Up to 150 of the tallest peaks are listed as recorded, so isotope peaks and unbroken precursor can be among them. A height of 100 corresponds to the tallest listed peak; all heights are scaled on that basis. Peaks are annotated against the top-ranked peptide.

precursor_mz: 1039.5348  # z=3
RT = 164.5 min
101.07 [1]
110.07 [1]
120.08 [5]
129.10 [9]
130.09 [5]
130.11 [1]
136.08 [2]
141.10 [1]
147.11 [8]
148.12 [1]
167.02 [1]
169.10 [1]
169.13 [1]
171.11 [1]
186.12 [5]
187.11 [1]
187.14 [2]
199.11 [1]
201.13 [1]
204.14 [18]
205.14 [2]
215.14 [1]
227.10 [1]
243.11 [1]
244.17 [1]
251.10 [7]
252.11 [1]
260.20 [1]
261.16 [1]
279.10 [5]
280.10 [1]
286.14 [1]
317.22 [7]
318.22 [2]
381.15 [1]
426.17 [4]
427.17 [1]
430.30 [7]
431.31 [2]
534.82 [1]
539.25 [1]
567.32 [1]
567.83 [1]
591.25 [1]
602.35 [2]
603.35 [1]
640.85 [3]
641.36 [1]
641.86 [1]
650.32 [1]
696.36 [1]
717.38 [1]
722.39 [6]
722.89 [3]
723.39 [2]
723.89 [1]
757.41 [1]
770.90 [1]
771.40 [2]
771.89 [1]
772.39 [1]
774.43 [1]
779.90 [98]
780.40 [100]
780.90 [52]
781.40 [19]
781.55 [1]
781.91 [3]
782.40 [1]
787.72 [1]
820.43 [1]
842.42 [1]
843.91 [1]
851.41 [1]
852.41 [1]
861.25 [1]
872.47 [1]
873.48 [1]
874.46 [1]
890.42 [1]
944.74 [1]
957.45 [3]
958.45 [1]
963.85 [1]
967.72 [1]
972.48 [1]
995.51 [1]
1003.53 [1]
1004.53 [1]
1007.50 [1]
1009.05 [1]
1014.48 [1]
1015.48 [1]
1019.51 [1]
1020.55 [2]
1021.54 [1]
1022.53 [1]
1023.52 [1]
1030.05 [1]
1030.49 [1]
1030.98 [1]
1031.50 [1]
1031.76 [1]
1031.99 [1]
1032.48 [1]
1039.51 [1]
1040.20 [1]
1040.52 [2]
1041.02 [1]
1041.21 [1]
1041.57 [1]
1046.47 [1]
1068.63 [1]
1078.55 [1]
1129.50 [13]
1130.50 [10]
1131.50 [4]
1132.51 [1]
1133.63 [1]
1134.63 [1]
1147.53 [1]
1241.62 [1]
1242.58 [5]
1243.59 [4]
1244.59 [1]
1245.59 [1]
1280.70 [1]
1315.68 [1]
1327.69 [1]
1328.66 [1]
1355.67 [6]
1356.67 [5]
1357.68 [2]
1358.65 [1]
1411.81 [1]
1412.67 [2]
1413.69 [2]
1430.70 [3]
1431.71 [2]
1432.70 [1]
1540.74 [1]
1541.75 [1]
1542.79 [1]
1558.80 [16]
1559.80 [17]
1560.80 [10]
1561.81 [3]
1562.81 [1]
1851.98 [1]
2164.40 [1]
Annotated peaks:
780.40  b14 2+ M+1
779.90  b14 2+
780.90  b14 2+ M+2
781.40  b14 2+ M+3
204.14  y2
1559.80  b14 M+1
1558.80  b14
1560.80  b14 M+2
129.10  a1
147.11  y1
317.22  y3
430.30  y4
251.10  int(DY-CO)
722.39  y12 2+
130.09  y1-NH3
186.12  y2-H2O
120.08  F immonium
279.10  int(DY)
426.17  int(DYF)
722.89  y12 2+ M+1
640.85  y11 2+
1561.81  b14 M+3
1430.70  b13
723.39  y12 2+ M+2
205.14  y2 M+1
1431.71  b13 M+1
136.08  Y immonium
431.31  y4 M+1
1020.55  y9
602.35  y6
771.40  b14-NH3 2+
1413.69  b13-NH3
318.22  y3 M+1
1134.63  y10 M+1
641.36  y11 2+ M+1
1133.63  y10
1280.70  y11
280.10  int(DY) M+1
187.11  y2-NH3
427.17  int(DYF) M+1
252.11  int(DY-CO) M+1
1541.75  y13-NH3
717.38  y7
873.48  y8
539.25  int(DYFL)
723.89  y12 2+ M+3
770.90  b14-H2O 2+
261.16  int(FL)
603.35  y6 M+1
1003.53  y9-NH3
286.14  int(GDI)
641.86  y11 2+ M+2
171.11  int(LG)
227.10  int(PE)
1315.68  b12
130.11  a1 M+1
199.11  int(PE-CO)
148.12  y1 M+1
1004.53  y9-NH3 M+1
567.32  y10 2+
Likeliest peptide: [Carbamyl]-LPEYGGTKVVLDDKDYFLFRDGDILGK, 90%
Mods: carbamylation on the N-terminus
Molecular formula: C143H218N34O44
Theoretical neutral mass: 3115.5866 Da
Mass error: -1.3 ppm
Share of listed intensity explained: 81%
Species: Homo sapiens
Observed mass: 3115.583 Da

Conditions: The sample was obtained from Homo sapiens. The sample: method: Q Exactive, LC-MS/MS. The method of fragmentation was HCD.